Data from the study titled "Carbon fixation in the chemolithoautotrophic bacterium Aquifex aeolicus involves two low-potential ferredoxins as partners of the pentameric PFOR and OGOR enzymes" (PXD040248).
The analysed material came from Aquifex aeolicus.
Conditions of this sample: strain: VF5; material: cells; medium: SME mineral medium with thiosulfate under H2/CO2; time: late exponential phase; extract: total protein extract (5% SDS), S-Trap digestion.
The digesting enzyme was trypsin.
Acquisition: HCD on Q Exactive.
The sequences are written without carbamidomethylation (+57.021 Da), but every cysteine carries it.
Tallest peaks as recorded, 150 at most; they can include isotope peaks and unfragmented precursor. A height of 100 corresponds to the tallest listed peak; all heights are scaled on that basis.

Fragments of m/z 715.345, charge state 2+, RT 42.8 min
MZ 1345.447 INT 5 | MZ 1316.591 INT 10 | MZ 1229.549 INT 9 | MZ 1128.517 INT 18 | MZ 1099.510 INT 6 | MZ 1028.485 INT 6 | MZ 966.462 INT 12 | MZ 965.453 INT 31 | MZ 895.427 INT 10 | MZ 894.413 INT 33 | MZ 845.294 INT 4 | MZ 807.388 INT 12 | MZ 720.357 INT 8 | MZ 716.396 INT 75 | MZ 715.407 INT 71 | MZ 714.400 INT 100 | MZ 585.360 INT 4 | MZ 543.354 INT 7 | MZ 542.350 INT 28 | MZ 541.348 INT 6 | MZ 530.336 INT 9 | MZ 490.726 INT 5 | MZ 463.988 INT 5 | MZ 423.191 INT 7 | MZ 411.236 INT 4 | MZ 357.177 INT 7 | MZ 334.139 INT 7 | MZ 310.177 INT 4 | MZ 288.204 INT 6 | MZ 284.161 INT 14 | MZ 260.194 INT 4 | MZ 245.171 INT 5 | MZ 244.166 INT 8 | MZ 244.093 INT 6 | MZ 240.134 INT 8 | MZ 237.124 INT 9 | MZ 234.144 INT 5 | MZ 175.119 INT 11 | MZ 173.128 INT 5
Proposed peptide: ISTYASSSEGNVSK
Confidence: very strong, 99%
PTMs: none | Molecular formula: C59H96N16O25 | Calculated mass: 1428.6733 Da | Bonds covered: 8 of 13 | From protein: Mannose-1-phosphate guanyltransferase (mpg, O66933) | Precursor neutral mass: 1428.675 Da | Stretches of unproven order: S8-V12, S13-K14
Ions assigned: 173.128 a2, 234.144 y2, 284.161 b3-H2O, 720.357 y7, 807.388 y8, 894.413 y9, 965.453 y10, 966.462 y10+i, 1128.517 y11, 1229.549 y12, 1316.591 y13